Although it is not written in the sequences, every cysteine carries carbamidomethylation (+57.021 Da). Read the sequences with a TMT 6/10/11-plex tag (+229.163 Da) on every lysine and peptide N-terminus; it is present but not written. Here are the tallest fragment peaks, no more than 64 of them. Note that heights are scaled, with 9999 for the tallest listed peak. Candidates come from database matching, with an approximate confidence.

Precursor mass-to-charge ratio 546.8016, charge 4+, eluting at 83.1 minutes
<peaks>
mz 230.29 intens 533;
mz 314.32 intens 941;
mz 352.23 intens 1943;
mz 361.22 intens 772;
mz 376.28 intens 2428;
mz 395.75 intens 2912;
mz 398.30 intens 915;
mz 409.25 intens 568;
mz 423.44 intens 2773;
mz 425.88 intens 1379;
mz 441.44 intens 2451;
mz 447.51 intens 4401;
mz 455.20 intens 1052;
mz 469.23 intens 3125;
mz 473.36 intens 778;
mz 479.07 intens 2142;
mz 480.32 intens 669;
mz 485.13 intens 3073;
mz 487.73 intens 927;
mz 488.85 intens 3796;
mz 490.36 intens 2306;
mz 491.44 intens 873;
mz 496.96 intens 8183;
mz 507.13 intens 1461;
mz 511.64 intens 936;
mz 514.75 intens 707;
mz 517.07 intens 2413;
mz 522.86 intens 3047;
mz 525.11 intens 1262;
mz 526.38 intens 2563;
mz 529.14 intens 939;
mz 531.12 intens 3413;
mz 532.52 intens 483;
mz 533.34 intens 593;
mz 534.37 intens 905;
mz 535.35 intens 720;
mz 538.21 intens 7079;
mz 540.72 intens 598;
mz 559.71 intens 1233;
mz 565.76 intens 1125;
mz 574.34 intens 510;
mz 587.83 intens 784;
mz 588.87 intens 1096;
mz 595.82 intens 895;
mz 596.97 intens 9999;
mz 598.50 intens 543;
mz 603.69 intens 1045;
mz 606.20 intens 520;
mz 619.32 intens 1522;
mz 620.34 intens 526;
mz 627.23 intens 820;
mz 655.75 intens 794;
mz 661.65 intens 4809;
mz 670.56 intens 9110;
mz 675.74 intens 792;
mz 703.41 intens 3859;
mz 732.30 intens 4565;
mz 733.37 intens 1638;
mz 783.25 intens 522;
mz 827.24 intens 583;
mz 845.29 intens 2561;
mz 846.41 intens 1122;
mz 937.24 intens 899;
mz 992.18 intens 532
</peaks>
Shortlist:
* LMEEIM(ox)SEKENK	0.99
Molecular formula: C85[13C]12H165N18[15N]3O30S2
Monoisotopic mass: 2183.1786 Da
Error: -0.6 ppm
Matched intensity: 46%
Order taken from the database: L1-E4, S7-E8
Ion assignments: 376.28 y1 | 490.36 y2 | 619.32 y3 | 488.85 y4++ | 596.97 y6++ | 398.30 y6+++ | 670.56 y7++ | 447.51 y7+++ | 485.13 y8+++ | 732.30 b4 | 845.29 b5 | 496.96 b6++ | 587.83 y6-H2O++ | 487.73 b6-H2O++ | 595.82 b8-H2O++ | 491.44 y2 isotope | 620.34 y3 isotope | 733.37 b4 isotope | 846.41 b5 isotope

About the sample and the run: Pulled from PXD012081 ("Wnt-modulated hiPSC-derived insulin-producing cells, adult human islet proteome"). Sample organism: Homo sapiens. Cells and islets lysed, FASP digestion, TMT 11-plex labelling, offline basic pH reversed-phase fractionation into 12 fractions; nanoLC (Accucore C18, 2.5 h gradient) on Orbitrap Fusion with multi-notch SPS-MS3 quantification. Recorded for this sample: run type: fraction series; material: hiPSC-derived pancreatic endocrine cells and adult pancreatic islets (mixed in TMT pool); extract: basic pH reversed-phase peptide fraction. The enzyme used for digestion was trypsin. Setup: Orbitrap Fusion, CID. Low-resolution MS/MS; allow 0.5 m/z on fragment masses.